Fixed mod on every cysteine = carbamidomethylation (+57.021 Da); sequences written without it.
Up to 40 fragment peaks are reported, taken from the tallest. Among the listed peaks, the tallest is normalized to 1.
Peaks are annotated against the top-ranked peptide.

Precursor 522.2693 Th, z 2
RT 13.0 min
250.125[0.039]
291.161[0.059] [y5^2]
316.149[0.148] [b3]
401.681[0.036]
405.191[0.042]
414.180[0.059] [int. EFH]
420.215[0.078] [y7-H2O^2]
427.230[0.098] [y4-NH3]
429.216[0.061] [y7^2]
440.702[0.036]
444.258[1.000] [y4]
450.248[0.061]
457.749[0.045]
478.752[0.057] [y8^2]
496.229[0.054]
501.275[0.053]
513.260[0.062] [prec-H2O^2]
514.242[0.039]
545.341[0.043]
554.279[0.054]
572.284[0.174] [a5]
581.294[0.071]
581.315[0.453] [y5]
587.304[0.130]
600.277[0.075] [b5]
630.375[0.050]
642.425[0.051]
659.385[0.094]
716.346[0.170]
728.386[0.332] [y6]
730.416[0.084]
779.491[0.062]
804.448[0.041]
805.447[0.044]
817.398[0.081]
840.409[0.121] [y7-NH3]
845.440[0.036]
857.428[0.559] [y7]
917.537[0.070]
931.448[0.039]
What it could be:
  SVEFHPTAR: 99%
PTMs: none
Formula: C46H70N14O14
Theoretical neutral mass: 1042.5196 Da
Explained intensity: 69%
Bonds covered: 5 of 8
Measured neutral mass: 1042.524 Da
Residues whose order the peaks leave open: P6-R9

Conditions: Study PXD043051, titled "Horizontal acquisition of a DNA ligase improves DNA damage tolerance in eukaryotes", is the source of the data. Biological source: Adineta vaga. Sample conditions: material: whole animal soluble protein extract. Proteins were subjected to digestion with trypsin. Which instrument? timsTOF Pro.